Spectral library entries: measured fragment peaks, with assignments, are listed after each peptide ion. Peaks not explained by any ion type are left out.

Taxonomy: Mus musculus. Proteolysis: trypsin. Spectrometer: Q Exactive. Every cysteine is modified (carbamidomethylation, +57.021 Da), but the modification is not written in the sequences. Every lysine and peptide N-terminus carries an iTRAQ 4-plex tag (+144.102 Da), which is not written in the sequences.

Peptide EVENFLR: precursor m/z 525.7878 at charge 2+
102.055	50	imm. E
112.087	43	imm. R-NH3
120.081	270	imm. F
145.108	274	tag ion
158.093	157	y1-NH3
175.119	999	y1
234.124	56	int(NF-CO)
244.093	61	int(EN)
246.157	321	a1
262.119	44	int(NF)
271.177	129	y2-NH3
274.152	426	b1
288.203	66	y2
343.162	62	int(VEN)
345.225	47	a2
373.221	199	b2
391.161	54	int(ENF)
418.246	62	y3-NH3
435.271	83	y3
502.265	208	b3
516.784	107	precursor-H2O^2
517.279	60	precursor-NH3^2
532.288	99	y4-NH3
549.315	334	y4
588.310	48	a4
616.307	600	b4
678.357	303	y5
735.381	135	a5
763.375	330	b5
777.426	768	y6
Confidence: 0.99

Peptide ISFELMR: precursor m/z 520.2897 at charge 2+
104.053	52	imm. M
112.087	27	imm. R-NH3
120.081	111	imm. F
145.108	330	tag ion
158.092	93	y1-NH3
175.119	426	y1
207.113	62	int(SF-CO)
217.137	38	int(LM-CO)
230.198	86	a1
235.108	85	int(SF)
243.134	31	int(EL)
245.132	26	int(LM)
258.193	103	b1
277.118	51	int(FE)
289.133	147	y2-NH3
306.159	49	y2
345.225	48	b2
364.150	174	int(SFE)
390.203	34	int(FEL)
402.217	82	y3-NH3
419.243	208	y3
464.299	52	a3
474.284	24	b3-H2O
477.234	120	int(SFEL)
492.294	82	b3
511.283	24	precursor-H2O^2
548.286	68	y4
593.341	49	a4
621.337	342	b4
695.354	126	y5
706.426	24	a5
734.422	114	b5
764.376	31	y6-H2O
765.361	25	y6-NH3
782.386	999	y6
865.460	23	b6
Confidence: 0.99

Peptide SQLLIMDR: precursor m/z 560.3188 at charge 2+
104.053	44	imm. M
112.087	67	imm. R-NH3
145.108	279	tag ion
158.092	171	y1-NH3
175.119	999	y1
204.146	83	a1
232.141	141	b1
273.119	113	y2-NH3
290.147	39	y2
355.234	45	int(QLL)
360.200	171	b2
404.160	110	y3-NH3
421.186	80	y3
445.289	96	a3
473.284	290	b3
534.271	136	y4
558.373	82	a4
586.369	216	b4
647.355	193	y5
699.453	57	b5
760.439	184	y6
871.471	48	y7-NH3
888.497	150	y7
Confidence: 0.99

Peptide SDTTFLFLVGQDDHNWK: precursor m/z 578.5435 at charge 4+
110.071	287	imm. H
120.081	999	imm. F
145.108	170	tag ion
159.092	825	imm. W
233.165	197	int(FL-CO)
261.160	114	int(FL)
291.215	776	y1
364.702	81	y4^2
477.295	259	y2
531.254	279	b4-H2O
535.248	87	y7-NH3^2
549.265	190	b4
563.756	83	y8-NH3^2
572.269	444	y8^2
591.338	251	y3
621.803	275	y9^2
668.337	107	a5
678.322	254	b5-H2O
696.333	448	b5
728.396	122	y4
809.417	350	b6
956.486	118	b7
958.449	87	y6
1143.533	90	y8
Confidence: 0.99

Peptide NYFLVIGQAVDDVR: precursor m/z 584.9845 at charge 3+
101.071	92	imm. Q
120.081	184	imm. F
136.076	271	imm. Y
145.108	134	tag ion
158.093	36	y1-NH3
175.119	178	y1
186.087	63	int(GQ)
200.103	98	int(QA)
257.124	53	int(GQA)
259.152	69	b1
274.187	577	y2
299.171	38	int(IGQ)
337.677	152	y6^2
389.214	94	y3
422.216	146	b2
504.241	92	y4
541.290	139	a3
569.284	512	b3
603.310	465	y5
654.375	100	a4
656.337	47	y6-H2O
674.348	999	y6
682.369	582	b4
781.437	275	b5
802.405	48	y7
859.427	285	y8
972.510	77	y9
Confidence: 0.99

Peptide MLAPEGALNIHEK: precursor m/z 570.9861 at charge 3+
110.071	676	imm. H
145.108	443	tag ion
279.162	184	y3^2
291.215	999	y1
365.194	688	int(NIH)
389.234	142	b2
402.247	173	y2-H2O
420.258	326	y2
460.271	424	b3
626.345	91	y10^2
670.403	107	y4
743.388	179	b6
784.444	147	y5
814.426	241	b7
Confidence: 0.99